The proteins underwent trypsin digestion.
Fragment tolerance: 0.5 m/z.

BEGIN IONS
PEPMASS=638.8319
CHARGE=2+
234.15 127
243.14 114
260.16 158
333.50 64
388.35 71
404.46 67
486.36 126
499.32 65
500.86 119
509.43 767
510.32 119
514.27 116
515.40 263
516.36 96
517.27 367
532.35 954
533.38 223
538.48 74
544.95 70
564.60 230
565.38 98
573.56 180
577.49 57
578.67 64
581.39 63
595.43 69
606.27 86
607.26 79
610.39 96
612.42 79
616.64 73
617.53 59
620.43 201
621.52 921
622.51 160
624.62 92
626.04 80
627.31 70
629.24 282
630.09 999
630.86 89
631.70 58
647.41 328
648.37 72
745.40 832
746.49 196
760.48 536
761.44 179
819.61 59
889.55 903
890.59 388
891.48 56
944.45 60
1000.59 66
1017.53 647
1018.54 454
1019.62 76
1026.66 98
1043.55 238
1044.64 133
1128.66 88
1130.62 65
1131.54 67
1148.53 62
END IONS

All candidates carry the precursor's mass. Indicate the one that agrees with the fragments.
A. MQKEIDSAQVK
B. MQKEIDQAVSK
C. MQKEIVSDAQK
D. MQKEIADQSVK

Select B (MQKEIDQAVSK).

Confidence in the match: secure
Interpreted peaks:
234.15	y(2)
243.14	b(2)-NH3
260.16	b(2)
388.35	b(3)
404.46	y(4)
499.32	b(4)-H2O
509.43	y(9)(2+)
515.40	y(5)-NH3
516.36	y(5)-NH3 iso1
517.27	b(4)
532.35	y(5)
533.38	y(5) iso1
573.56	y(10)(2+)
612.42	b(5)-H2O
630.09	precursor-H2O(2+)
647.41	y(6)
648.37	y(6) iso1
745.40	b(6)
746.49	b(6) iso1
760.48	y(7)
761.44	y(7) iso1
889.55	y(8)
890.59	y(8) iso1
944.45	b(8)
1000.59	y(9)-NH3
1017.53	y(9)
1018.54	y(9) iso1
1043.55	b(9)
1044.64	b(9) iso1
1128.66	y(10)-NH3
1130.62	b(10)